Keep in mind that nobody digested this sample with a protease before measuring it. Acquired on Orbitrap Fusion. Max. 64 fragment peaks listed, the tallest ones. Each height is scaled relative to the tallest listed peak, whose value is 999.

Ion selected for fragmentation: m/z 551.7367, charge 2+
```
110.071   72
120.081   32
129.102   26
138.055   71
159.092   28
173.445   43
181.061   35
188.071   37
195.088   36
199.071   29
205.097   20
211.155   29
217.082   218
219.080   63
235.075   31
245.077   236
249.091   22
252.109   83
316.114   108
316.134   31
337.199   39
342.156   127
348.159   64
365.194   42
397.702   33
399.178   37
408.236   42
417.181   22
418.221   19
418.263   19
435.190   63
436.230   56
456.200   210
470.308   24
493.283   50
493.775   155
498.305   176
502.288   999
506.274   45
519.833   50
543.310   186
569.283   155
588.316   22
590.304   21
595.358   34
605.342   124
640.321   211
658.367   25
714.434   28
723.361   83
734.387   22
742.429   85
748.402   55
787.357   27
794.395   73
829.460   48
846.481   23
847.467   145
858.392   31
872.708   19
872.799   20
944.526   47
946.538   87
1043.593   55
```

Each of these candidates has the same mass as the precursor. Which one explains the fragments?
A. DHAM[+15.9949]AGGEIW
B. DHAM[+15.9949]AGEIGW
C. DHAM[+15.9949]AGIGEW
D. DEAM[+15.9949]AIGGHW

Option: D; peptide: DEAM[+15.9949]AIGGHW.

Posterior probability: 99%
Marked peaks: {"immonium H": 110.07, "immonium W": 159.09, "y1": 205.10, "a2": 217.08, "b2": 245.08, "int GGH": 252.11, "b3": 316.11, "y2": 342.16, "int IGGH": 365.19, "y3": 399.18, "y4": 456.20, "y5": 569.28, "y6": 640.32, "y7-CH4SO": 723.36, "y7": 787.36, "y8-CH4SO": 794.40, "y8": 858.39}
Further peaks fit a co-eluting peptide: RVIEPFSRV [z=2] - b4 498.31, b5 595.36, y5 605.34, y6 734.39, b6 742.43, b7 829.46, y7 847.47, y8 946.54